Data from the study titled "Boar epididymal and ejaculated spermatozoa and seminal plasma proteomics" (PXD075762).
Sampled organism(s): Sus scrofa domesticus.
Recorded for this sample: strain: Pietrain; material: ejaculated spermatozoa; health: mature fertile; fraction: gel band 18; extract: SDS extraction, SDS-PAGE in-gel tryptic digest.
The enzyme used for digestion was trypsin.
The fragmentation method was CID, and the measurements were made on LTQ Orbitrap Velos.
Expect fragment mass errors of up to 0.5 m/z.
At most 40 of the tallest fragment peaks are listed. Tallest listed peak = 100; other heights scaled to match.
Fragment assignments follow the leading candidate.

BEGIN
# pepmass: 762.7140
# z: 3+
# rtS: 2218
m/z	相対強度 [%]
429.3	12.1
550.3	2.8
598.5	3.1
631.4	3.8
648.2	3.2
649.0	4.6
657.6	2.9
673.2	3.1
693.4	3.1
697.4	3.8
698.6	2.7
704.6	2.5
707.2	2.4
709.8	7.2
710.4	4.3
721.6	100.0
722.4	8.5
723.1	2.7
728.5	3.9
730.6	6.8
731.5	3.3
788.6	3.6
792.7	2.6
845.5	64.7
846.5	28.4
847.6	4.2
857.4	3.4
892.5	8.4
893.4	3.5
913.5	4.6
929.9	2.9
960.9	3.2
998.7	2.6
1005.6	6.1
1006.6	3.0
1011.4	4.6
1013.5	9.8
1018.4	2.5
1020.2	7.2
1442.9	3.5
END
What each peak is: [(429.3, "y4"), (631.4, "y6"), (892.5, "y8"), (1005.6, "y9"), (673.2, "y12 2+"), (721.6, "y13 2+"), (913.5, "y16 2+"), (1020.2, "y19 2+"), (730.6, "b7"), (845.5, "b8"), (731.5, "b7 M+1"), (846.5, "b8 M+1"), (893.4, "y8 M+1")]
Best hit: SC[+57.0215]GGVLRDPPGK[+57.0215]IFNSDGPQK
How sure: 70%
Measured neutral mass: 2285.120 Da